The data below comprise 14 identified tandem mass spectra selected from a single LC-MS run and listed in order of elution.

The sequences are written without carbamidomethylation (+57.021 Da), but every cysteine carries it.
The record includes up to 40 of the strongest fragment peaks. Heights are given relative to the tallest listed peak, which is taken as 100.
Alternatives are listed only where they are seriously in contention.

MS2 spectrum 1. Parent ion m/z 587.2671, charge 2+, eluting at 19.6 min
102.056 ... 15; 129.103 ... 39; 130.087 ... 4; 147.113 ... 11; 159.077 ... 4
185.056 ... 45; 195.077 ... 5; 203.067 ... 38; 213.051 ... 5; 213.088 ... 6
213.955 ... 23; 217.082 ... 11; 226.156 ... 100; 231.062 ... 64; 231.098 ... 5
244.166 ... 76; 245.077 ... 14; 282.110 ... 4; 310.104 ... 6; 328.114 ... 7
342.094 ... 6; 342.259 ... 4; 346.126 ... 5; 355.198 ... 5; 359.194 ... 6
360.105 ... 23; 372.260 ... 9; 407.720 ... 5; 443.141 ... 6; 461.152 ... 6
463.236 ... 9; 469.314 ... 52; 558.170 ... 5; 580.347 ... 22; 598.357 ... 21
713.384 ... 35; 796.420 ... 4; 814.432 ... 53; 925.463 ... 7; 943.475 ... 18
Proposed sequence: DDETDEPKPK (confidence 99%)
Calculated mass: 1172.5197 Da | Bond coverage: 8 of 9 | Stretches of unproven order: none
Interpreted peaks: {"147.11": "y1", "244.17": "y2", "372.26": "y3", "469.31": "y4", "598.36": "y5", "713.38": "y6", "814.43": "y7", "407.72": "y7++", "943.48": "y8", "231.06": "b2", "360.11": "b3", "461.15": "b4", "129.10": "y1-H2O", "130.09": "y1-NH3", "226.16": "y2-H2O", "580.35": "y5-H2O", "796.42": "y7-H2O", "925.46": "y8-H2O", "463.24": "y8-H2O++", "213.05": "b2-H2O", "342.09": "b3-H2O", "443.14": "b4-H2O", "558.17": "b5-H2O", "203.07": "a2", "213.09": "internal ET-H2O", "217.08": "internal TD", "231.10": "internal ET", "245.08": "internal DE", "328.11": "internal DET-H2O", "346.13": "internal DET", "355.20": "internal EPK", "102.06": "immonium E"}

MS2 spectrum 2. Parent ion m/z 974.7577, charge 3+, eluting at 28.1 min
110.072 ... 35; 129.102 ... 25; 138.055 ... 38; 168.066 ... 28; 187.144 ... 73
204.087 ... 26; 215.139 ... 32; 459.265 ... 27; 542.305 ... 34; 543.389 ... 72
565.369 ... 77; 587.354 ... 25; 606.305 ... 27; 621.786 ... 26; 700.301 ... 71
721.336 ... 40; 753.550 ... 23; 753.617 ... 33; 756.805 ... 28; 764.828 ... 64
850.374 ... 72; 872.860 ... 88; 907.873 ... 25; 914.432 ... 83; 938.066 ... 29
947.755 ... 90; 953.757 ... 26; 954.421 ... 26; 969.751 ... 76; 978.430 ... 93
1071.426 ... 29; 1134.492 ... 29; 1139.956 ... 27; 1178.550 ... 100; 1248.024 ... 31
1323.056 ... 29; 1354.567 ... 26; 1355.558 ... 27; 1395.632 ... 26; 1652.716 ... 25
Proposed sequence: LTDTSKDEENHEESESLQEDM(ox)LGNR (confidence 90%)
Calculated mass: 2921.2469 Da | Bond coverage: 10 of 24 | Stretches of unproven order: L1-T2, D3-H11, S14-E15, S16-L17, L22-R25
Interpreted peaks: {"459.27": "y4", "606.31": "y5", "721.34": "y6", "850.37": "y7", "978.43": "y8", "1178.55": "y10", "1652.72": "y14", "1354.57": "y23++", "215.14": "b2", "700.30": "b12++", "764.83": "b13++", "872.86": "b15++", "542.31": "y5-CH4SO", "914.43": "y8-CH4SO", "907.87": "b16-NH3++", "187.14": "a2", "110.07": "immonium H"}

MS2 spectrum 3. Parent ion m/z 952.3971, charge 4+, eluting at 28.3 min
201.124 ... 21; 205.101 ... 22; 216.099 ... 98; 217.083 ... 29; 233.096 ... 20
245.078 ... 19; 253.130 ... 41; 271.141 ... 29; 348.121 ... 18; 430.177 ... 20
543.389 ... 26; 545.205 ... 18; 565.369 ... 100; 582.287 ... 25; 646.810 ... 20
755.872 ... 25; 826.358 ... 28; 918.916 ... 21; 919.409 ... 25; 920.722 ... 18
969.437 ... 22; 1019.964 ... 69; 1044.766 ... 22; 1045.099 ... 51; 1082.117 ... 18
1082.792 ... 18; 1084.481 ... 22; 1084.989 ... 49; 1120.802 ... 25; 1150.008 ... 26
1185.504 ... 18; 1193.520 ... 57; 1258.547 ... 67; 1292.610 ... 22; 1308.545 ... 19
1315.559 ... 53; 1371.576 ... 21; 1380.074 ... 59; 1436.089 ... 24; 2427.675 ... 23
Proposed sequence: GGTMTDLDEQEDESMETTGKDEDENSTGNKGEQTK (confidence 90%)
Calculated mass: 3805.5538 Da | Bond coverage: 13 of 34 | Stretches of unproven order: G1-T3, M4-D6, L7-Q10, D12-E13, G19-K20, D21-D23, N25-K35
Interpreted peaks: {"582.29": "y11++", "1292.61": "y12", "646.81": "y12++", "826.36": "y15++", "918.92": "y17++", "969.44": "y18++", "1019.96": "y19++", "1084.48": "y20++", "1150.01": "y21++", "1193.52": "y22++", "1315.56": "y24++", "1380.07": "y25++", "1082.12": "y29+++", "216.10": "b3", "1371.58": "y25-NH3++", "430.18": "b5-H2O", "545.21": "b6-H2O", "205.10": "internal TM-CO", "217.08": "internal TD", "233.10": "internal TM", "245.08": "internal DE", "348.12": "internal MTD", "919.41": "y17++ iso1", "1084.99": "y20++ iso1"}

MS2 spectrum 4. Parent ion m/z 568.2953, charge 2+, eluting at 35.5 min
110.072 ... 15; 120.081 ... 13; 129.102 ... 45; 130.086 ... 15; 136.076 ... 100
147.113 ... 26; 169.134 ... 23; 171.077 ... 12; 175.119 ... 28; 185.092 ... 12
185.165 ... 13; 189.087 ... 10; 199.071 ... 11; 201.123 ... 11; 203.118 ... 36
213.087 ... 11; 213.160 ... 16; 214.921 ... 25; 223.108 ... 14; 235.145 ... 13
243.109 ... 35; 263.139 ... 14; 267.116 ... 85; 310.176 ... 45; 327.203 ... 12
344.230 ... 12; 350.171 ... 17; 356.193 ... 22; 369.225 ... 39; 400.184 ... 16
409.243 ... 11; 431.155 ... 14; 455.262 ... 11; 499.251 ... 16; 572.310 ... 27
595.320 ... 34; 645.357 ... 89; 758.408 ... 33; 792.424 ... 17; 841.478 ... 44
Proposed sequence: M(ox)FPVPSSQVK (confidence 90%)
Calculated mass: 1134.5743 Da | Bond coverage: 3 of 9 | Stretches of unproven order: M1-F2, P3-V4, P5-V9
Interpreted peaks: {"147.11": "y1", "645.36": "y6", "841.48": "y8", "129.10": "y1-H2O", "130.09": "y1-NH3", "267.12": "a2", "400.18": "internal PSSQ", "499.25": "internal PSSQV", "120.08": "immonium F"}

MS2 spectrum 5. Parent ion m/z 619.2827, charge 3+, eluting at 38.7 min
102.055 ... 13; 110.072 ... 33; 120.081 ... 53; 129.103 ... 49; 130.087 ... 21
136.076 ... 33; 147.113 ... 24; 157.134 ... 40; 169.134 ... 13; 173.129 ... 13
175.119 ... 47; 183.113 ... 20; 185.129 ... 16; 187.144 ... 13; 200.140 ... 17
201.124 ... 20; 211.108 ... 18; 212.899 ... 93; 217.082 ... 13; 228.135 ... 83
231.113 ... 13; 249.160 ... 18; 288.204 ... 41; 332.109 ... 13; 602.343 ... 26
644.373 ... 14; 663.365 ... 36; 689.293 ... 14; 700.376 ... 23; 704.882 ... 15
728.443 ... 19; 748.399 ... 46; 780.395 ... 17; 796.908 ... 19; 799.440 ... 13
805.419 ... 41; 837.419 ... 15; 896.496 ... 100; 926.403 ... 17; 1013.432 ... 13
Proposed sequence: ISENMNLQFENQM(ox)NK (confidence 90%)
Calculated mass: 1854.8240 Da | Bond coverage: 4 of 14 | Stretches of unproven order: I1-S2, E3-N6, L7-Q8, F9-N14
Interpreted peaks: {"147.11": "y1", "926.40": "y7", "201.12": "b2", "689.29": "b6", "129.10": "y1-H2O", "130.09": "y1-NH3", "183.11": "b2-H2O", "173.13": "a2", "102.06": "immonium E", "120.08": "immonium F"}

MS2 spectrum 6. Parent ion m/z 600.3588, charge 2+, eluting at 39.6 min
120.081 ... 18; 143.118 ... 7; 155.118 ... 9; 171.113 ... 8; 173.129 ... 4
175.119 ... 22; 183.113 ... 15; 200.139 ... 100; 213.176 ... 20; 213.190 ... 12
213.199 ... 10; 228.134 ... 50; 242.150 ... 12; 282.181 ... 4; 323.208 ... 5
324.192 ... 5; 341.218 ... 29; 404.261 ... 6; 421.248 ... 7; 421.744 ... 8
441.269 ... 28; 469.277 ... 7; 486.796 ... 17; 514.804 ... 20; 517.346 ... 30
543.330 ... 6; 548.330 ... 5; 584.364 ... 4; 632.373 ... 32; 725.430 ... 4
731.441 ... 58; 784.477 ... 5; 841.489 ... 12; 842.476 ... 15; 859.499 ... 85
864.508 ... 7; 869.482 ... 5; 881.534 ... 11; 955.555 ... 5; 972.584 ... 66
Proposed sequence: NLLQVDLTKR (confidence 99%)
Calculated mass: 1198.7034 Da | Bond coverage: 7 of 9 | Stretches of unproven order: N1-L2, T8-K9
Interpreted peaks: {"175.12": "y1", "404.26": "y3", "517.35": "y4", "632.37": "y5", "731.44": "y6", "859.50": "y7", "972.58": "y8", "486.80": "y8++", "228.13": "b2", "341.22": "b3", "469.28": "b4", "841.49": "y7-H2O", "842.48": "y7-NH3", "421.25": "y7-H2O++", "421.74": "y7-NH3++", "955.56": "y8-NH3", "323.21": "b3-H2O", "324.19": "b3-NH3", "200.14": "a2", "242.15": "internal LQ"}

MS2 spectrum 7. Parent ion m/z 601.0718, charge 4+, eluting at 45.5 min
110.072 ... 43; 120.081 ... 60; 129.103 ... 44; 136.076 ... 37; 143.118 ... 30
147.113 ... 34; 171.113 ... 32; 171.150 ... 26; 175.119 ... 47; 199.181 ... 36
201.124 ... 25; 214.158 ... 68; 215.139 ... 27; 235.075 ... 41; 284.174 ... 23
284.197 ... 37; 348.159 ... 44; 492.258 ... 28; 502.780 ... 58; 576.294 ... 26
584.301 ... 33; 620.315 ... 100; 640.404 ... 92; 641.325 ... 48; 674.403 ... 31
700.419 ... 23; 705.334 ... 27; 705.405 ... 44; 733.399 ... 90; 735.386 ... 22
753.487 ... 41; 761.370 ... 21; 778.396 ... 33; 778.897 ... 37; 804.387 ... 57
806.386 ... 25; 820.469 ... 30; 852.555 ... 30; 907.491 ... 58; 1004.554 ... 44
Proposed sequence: RYTAQLLSGLDYLHSNSVVHK (confidence 90%)
Calculated mass: 2400.2550 Da | Bond coverage: 6 of 20 | Stretches of unproven order: R1-A4, S8-V19
Interpreted peaks: {"147.11": "y1", "284.17": "y2", "778.40": "y14++", "492.26": "b4", "620.32": "b5", "733.40": "b6", "129.10": "y1-H2O", "705.41": "a6", "110.07": "immonium H", "136.08": "immonium Y", "778.90": "y14++ iso1"}

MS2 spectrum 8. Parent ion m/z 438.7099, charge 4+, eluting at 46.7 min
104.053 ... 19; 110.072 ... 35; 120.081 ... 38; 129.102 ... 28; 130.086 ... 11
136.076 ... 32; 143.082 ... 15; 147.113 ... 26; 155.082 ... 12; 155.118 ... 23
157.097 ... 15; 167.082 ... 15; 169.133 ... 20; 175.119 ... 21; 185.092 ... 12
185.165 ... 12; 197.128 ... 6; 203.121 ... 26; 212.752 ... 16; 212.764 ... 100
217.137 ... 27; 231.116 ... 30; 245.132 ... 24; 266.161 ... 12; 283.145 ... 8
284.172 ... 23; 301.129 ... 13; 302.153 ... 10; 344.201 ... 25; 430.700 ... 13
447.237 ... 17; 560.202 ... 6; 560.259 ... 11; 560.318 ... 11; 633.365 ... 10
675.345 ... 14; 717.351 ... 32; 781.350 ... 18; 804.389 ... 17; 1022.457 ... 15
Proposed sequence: VMLMASPSMEDLYHK (confidence 99%)
Calculated mass: 1750.8092 Da | Bond coverage: 10 of 14 | Stretches of unproven order: V1-M2, M4-S6, S8-M9
Interpreted peaks: {"147.11": "y1", "284.17": "y2", "447.24": "y3", "560.32": "y4", "675.35": "y5", "804.39": "y6", "1022.46": "y8", "560.26": "y9++", "231.12": "b2", "344.20": "b3", "129.10": "y1-H2O", "130.09": "y1-NH3", "266.16": "y2-H2O", "203.12": "a2", "560.20": "internal PSMED", "104.05": "immonium M", "110.07": "immonium H", "136.08": "immonium Y"}

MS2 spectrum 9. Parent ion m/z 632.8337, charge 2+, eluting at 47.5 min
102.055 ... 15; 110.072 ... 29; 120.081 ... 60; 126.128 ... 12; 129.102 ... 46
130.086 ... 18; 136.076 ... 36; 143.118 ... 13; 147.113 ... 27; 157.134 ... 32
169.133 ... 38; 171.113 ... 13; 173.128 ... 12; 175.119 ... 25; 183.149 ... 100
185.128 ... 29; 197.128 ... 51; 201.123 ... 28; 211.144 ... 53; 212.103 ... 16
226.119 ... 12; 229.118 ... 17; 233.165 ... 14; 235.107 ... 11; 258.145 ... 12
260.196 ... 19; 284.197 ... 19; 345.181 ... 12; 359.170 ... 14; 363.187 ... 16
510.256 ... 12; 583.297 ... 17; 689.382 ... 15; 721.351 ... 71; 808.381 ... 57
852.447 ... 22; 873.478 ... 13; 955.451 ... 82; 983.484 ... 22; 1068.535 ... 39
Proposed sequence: VPLFSPNFSEK (confidence 99%)
Calculated mass: 1263.6499 Da | Bond coverage: 8 of 10 | Stretches of unproven order: P6-N7, S9-E10
Interpreted peaks: {"147.11": "y1", "363.19": "y3", "510.26": "y4", "721.35": "y6", "808.38": "y7", "955.45": "y8", "1068.54": "y9", "583.30": "y10++", "197.13": "b2", "129.10": "y1-H2O", "130.09": "y1-NH3", "258.15": "y2-H2O", "345.18": "y3-H2O", "169.13": "a2", "183.15": "internal PL-CO", "211.14": "internal PL", "212.10": "internal PN", "235.11": "internal FS", "359.17": "internal PNF", "102.06": "immonium E", "120.08": "immonium F"}

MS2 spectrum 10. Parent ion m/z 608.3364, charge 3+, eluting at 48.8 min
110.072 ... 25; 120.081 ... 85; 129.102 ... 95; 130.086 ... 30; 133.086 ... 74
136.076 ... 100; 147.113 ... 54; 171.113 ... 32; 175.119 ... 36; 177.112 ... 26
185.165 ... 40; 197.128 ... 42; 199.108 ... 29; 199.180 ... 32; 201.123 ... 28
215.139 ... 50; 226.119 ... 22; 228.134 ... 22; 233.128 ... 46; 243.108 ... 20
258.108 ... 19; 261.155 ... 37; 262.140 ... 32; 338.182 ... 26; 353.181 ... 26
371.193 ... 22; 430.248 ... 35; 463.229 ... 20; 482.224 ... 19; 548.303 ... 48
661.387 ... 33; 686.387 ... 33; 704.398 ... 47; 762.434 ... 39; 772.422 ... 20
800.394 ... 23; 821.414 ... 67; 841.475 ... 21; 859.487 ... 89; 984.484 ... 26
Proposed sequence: FKVDLTPYPTISSINK (confidence 90%)
Calculated mass: 1821.9877 Da | Bond coverage: 7 of 15 | Stretches of unproven order: F1-T6, P7-Y8, S12-I14
Interpreted peaks: {"147.11": "y1", "261.16": "y2", "548.30": "y5", "661.39": "y6", "762.43": "y7", "859.49": "y8", "430.25": "y8++", "704.40": "b6", "129.10": "y1-H2O", "130.09": "y1-NH3", "841.48": "y8-H2O", "686.39": "b6-H2O", "171.11": "internal TP-CO", "197.13": "internal LT-H2O", "199.11": "internal TP", "201.12": "internal IS", "215.14": "internal LT", "228.13": "internal IN", "120.08": "immonium F", "136.08": "immonium Y"}

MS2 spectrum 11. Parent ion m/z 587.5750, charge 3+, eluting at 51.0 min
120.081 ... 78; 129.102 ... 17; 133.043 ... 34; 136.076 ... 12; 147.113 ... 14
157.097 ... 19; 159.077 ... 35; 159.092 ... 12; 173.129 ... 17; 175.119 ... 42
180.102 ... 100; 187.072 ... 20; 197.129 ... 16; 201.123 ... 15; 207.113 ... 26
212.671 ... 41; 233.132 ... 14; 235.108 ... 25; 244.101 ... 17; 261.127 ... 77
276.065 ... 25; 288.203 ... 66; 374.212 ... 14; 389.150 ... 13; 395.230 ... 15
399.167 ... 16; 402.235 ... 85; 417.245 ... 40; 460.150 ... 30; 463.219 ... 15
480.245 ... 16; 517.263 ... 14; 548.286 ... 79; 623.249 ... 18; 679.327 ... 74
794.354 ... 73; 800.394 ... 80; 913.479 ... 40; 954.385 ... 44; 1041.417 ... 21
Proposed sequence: FSLDCPSCDMMELR (confidence 99%)
Calculated mass: 1759.7038 Da | Bond coverage: 11 of 13 | Stretches of unproven order: F1-S2, L3-D4
Interpreted peaks: {"175.12": "y1", "288.20": "y2", "417.25": "y3", "548.29": "y4", "679.33": "y5", "794.35": "y6", "954.39": "y7", "1041.42": "y8", "235.11": "b2", "463.22": "b4", "623.25": "b5", "207.11": "a2", "173.13": "internal SL-CO", "201.12": "internal SL", "276.07": "internal DC", "389.15": "internal LDC", "460.15": "internal DCPS", "120.08": "immonium F", "133.04": "immonium C(cam)"}
Likely also present: IM(ox)LPWDPTGK, 2+, precursor 587.30. Ions: y1 147.11, b2 261.13, b3 374.21, y4 402.24, y5 517.26, y7 800.39, y8 913.48

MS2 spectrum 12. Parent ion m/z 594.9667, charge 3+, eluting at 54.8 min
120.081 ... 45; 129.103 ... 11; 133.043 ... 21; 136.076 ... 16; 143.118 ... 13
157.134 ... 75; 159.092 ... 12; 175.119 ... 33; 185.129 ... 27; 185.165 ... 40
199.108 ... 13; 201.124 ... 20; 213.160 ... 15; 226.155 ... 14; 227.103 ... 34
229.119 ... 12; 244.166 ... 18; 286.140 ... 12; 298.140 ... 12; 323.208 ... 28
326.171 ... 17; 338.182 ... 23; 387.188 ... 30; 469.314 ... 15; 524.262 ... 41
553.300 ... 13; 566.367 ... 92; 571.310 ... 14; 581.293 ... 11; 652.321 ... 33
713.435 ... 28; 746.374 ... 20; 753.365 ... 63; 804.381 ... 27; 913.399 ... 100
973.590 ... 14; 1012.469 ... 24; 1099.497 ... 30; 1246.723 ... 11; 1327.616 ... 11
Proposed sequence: ALTGIDLSVCTQWYR (confidence 99%)
Calculated mass: 1781.8771 Da | Bond coverage: 11 of 14 | Stretches of unproven order: A1-L2, T3-I5
Interpreted peaks: {"175.12": "y1", "338.18": "y2", "524.26": "y3", "652.32": "y4", "753.37": "y5", "913.40": "y6", "1012.47": "y7", "1099.50": "y8", "1327.62": "y10", "185.13": "b2", "571.31": "b6", "553.30": "b6-H2O", "157.13": "a2", "201.12": "internal LS", "229.12": "internal ID", "286.14": "internal GID", "387.19": "internal TGID", "133.04": "immonium C(cam)", "136.08": "immonium Y", "159.09": "immonium W"}

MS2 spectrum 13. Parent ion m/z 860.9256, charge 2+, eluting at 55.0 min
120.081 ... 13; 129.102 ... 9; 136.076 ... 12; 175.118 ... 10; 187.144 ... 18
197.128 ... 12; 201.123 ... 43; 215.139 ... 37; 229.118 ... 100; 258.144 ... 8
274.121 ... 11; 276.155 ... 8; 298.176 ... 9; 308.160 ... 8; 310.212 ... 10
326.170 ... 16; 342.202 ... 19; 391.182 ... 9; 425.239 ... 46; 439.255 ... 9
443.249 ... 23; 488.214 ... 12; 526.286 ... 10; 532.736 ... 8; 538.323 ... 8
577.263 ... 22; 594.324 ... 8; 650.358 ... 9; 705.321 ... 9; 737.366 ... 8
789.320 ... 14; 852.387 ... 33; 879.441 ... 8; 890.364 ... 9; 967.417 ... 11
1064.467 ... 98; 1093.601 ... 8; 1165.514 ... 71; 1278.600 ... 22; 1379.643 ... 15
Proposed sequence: VELTITPDFQWDEK (confidence 99%)
Calculated mass: 1719.8356 Da | Bond coverage: 11 of 13 | Stretches of unproven order: V1-E2, E13-K14
Interpreted peaks: {"276.16": "y2", "391.18": "y3", "577.26": "y4", "705.32": "y5", "852.39": "y6", "967.42": "y7", "1064.47": "y8", "532.74": "y8++", "1165.51": "y9", "1278.60": "y10", "1379.64": "y11", "229.12": "b2", "342.20": "b3", "443.25": "b4", "129.10": "y1-H2O", "258.14": "y2-H2O", "425.24": "b4-H2O", "538.32": "b5-H2O", "201.12": "a2", "187.14": "internal LT-CO", "197.13": "internal LT-H2O", "215.14": "internal LT", "488.21": "internal PDFQ", "789.32": "internal PDFQWD", "120.08": "immonium F"}

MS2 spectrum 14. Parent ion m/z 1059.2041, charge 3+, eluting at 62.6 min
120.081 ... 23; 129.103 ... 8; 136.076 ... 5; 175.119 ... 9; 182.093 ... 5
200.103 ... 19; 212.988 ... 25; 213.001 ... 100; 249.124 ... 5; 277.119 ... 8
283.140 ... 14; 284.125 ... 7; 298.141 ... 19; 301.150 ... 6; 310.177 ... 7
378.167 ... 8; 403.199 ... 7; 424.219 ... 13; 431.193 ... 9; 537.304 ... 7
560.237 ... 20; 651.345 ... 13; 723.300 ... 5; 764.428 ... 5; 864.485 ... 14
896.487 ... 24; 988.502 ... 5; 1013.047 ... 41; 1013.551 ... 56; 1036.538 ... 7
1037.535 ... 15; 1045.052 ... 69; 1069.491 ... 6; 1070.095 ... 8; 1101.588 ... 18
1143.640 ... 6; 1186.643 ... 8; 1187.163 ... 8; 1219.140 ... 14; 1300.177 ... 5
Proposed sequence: QATFEYSFIPAEPM(ox)GGRPFGLVINLNYK (confidence 90%)
Calculated mass: 3174.5848 Da | Bond coverage: 11 of 27 | Stretches of unproven order: Q1-A2, F4-E5, Y6-F8, P10-E12, P13-V22, Y27-K28
Interpreted peaks: {"310.18": "y2", "424.22": "y3", "537.30": "y4", "651.35": "y5", "764.43": "y6", "896.49": "y16++", "1045.05": "y19++", "1101.59": "y20++", "1300.18": "y23++", "200.10": "b2", "301.15": "b3", "129.10": "y1-H2O", "864.49": "y16-CH4SO++", "1013.05": "y19-CH4SO++", "1036.54": "y19-NH3++", "182.09": "b2-H2O", "283.14": "b3-H2O", "284.13": "b3-NH3", "431.19": "b4-NH3", "560.24": "b5-NH3", "723.30": "b6-NH3", "1069.49": "b9-H2O", "249.12": "internal TF", "277.12": "internal FE", "298.14": "internal PAE", "378.17": "internal TFE", "120.08": "immonium F", "136.08": "immonium Y", "1013.55": "y19-CH4SO++ iso1"}

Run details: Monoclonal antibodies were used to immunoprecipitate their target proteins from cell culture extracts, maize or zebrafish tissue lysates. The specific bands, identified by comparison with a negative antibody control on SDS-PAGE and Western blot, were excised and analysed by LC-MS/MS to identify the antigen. The sample: material: SDS-PAGE gel band of immunoprecipitate; treatment: immunoprecipitation with monoclonal antibody; extract: antibody pull-down, in-gel digest. Peptides were produced with trypsin as the protease. These are HCD spectra.